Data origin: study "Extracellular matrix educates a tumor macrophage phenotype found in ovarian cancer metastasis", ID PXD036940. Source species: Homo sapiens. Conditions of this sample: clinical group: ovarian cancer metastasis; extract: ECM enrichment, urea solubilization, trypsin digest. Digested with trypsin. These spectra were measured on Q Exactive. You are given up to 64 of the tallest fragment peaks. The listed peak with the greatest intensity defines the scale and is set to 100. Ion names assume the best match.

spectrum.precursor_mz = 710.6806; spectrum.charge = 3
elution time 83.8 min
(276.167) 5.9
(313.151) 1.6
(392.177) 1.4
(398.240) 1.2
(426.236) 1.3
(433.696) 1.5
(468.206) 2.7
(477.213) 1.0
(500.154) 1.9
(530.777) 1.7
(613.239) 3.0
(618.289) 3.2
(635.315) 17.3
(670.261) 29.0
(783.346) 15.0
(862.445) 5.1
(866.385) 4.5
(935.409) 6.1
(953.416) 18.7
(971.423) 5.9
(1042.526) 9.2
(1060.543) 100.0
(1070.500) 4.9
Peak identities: 276.167 = y2, 635.315 = y5, 862.445 = y7, 1060.543 = y9, 530.777 = y9(2+), 500.154 = b4, 613.239 = b5, 670.261 = b6, 783.346 = b7, 392.177 = b7(2+), 971.423 = b9, 1070.500 = b10, 618.289 = y5-NH3, 1042.526 = y9-H2O, 866.385 = b8-H2O, 433.696 = b8-H2O(2+), 953.416 = b9-H2O, 477.213 = b9-H2O(2+), 313.151 = internal-PTN, 426.236 = internal-PTNI
ID: HC[Carbamidomethyl]SDLGLTSVPTNIPFDTR
Posterior probability: 99%
Mods: carbamidomethylation on C2
Chemical formula: C91H144N26O31S
Precursor error: -0.6 ppm
Matched intensity: 96%
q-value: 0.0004
Measured neutral mass: 2129.020 Da